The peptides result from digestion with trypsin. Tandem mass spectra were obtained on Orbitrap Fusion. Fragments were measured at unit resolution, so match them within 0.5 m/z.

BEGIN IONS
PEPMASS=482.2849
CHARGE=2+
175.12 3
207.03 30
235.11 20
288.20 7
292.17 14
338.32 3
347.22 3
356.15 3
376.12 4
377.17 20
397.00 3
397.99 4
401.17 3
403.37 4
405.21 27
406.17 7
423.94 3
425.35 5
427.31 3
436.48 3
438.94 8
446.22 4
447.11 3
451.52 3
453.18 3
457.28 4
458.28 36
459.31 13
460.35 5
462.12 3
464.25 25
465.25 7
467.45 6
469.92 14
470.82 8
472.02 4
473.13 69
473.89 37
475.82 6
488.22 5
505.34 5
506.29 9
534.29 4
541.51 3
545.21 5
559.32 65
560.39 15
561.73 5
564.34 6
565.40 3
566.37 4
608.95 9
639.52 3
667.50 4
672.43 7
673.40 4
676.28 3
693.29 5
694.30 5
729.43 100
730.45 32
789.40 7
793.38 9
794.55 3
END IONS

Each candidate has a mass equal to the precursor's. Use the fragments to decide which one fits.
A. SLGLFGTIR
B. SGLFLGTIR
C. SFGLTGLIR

C, peptide SFGLTGLIR. The matched b and y ions number 6 for A, 8 for B and 14 for C.

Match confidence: 99%
Peak labels:
- 175.12: y1
- 207.03: a2
- 235.11: b2
- 288.20: y2
- 292.17: b3
- 377.17: a4
- 405.21: b4
- 406.17: b4+i
- 458.28: y4
- 459.31: y4+i
- 473.13: prec-H2O^2
- 488.22: b5-H2O
- 506.29: b5
- 545.21: b6-H2O
- 559.32: y5
- 560.39: y5+i
- 672.43: y6
- 676.28: b7
- 729.43: y7
- 730.45: y7+i
- 789.40: b8